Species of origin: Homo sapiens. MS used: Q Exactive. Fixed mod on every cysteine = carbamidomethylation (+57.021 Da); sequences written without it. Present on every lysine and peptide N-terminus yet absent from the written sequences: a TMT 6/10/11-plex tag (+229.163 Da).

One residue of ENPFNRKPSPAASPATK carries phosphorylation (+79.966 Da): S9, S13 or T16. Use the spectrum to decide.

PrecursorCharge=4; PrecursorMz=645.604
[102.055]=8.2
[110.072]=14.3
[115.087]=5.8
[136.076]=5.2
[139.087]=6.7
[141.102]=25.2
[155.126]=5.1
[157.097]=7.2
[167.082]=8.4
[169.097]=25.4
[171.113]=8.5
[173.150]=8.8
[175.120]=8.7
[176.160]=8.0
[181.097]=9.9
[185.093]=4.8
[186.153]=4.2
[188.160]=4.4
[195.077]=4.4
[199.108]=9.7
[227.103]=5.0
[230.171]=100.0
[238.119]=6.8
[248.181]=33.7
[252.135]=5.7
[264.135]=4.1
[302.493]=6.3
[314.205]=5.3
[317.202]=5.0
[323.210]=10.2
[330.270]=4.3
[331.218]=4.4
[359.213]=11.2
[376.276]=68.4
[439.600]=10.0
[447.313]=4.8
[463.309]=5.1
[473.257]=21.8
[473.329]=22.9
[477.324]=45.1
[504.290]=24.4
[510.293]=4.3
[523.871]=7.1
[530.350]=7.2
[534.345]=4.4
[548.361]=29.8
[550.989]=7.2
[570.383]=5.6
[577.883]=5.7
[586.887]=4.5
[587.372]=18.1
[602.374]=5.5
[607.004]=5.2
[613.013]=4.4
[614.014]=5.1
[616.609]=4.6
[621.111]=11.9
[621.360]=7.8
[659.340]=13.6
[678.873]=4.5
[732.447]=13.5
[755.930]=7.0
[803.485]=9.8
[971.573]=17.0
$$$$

The ion evidence from y5 at 732.447, y6 at 803.485 and y8 at 971.573 matches a modified S9 and not a modification on S13. Supporting ion data: y2 at 477.324, y3 at 548.361 and y8 at 971.573. Fit: S9, not T16. Position of the modification: S9. Written out: ENPFNRKPS(ph)PAASPATK.

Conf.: 99%
Peak labels:
102.055 → immonium E
230.171 → cleaved tag
314.205 → y4-H2O++
323.210 → y4++
331.218 → a1
359.213 → b1
376.276 → y1
473.257 → b2
477.324 → y2
530.350 → y3-H2O
548.361 → y3
621.111 → precursor-H3PO4++++
621.360 → precursor-H3PO4++++ M+1
732.447 → y5
755.930 → b9-H3PO4++
803.485 → y6
971.573 → y8